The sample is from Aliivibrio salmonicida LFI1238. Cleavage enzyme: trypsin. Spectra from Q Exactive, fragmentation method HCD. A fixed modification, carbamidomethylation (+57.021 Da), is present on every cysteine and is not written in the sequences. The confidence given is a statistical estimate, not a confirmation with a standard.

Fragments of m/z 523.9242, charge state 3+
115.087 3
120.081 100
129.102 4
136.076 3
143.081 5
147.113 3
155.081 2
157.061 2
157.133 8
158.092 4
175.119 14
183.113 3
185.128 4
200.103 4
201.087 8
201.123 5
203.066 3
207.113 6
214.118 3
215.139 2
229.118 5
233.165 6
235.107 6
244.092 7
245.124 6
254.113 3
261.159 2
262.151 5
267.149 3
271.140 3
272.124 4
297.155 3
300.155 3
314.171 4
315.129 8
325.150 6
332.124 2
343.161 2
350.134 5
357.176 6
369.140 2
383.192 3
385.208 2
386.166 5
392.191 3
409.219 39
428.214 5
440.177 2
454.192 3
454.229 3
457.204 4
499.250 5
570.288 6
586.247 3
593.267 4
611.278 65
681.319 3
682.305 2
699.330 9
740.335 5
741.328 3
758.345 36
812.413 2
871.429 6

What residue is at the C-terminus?
The residue is arginine (R).

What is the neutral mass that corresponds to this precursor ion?
Result 1568.751 Da; calc: (m/z − 1.00728) × 3.

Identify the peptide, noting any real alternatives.
LDQAAAELFSDFSR
How sure: 99%

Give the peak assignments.
120.081 is imm(F) | 611.278 is y5 | 409.219 is y3 | 758.345 is y6 | 175.119 is y1 | 699.330 is b7 | 201.087 is int(AE) | 315.129 is int(DQA) | 244.092 is int(DQ) | 871.429 is y7 | 235.107 is int(FS) | 357.176 is b3 | 245.124 is y2-NH3 | 207.113 is int(FS-CO) | 570.288 is b6 | 233.165 is int(LF-CO) | 499.250 is b5 | 262.151 is y2 | 229.118 is b2 | 386.166 is int(DQAA) | 740.335 is y6-H2O | 201.123 is a2 | 428.214 is b4 | 350.134 is int(FSD) | 143.081 is int(AA) | 272.124 is int(AAE) | 158.092 is y1-NH3 | 200.103 is int(QA) | 314.171 is int(AEL) | 593.267 is y5-H2O | 115.087 is int(AA-CO) | 681.319 is b7-H2O | 214.118 is int(AAA) | 271.140 is int(QAA) | 254.113 is y4-NH3²⁺ | 203.066 is int(SD) | 392.191 is y3-NH3 | 332.124 is int(FSD-H2O) | 261.159 is int(LF) | 343.161 is int(AAAE) | 682.305 is b7-NH3 | 812.413 is b8 | 385.208 is int(AAEL)

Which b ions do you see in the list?
b2, b3, b4, b5, b6, b7 and b8.

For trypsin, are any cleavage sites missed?
Missed cleavages: none.

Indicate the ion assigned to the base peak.
m/z 120.081 is assigned as imm(F), that is, the immonium ion of phenylalanine.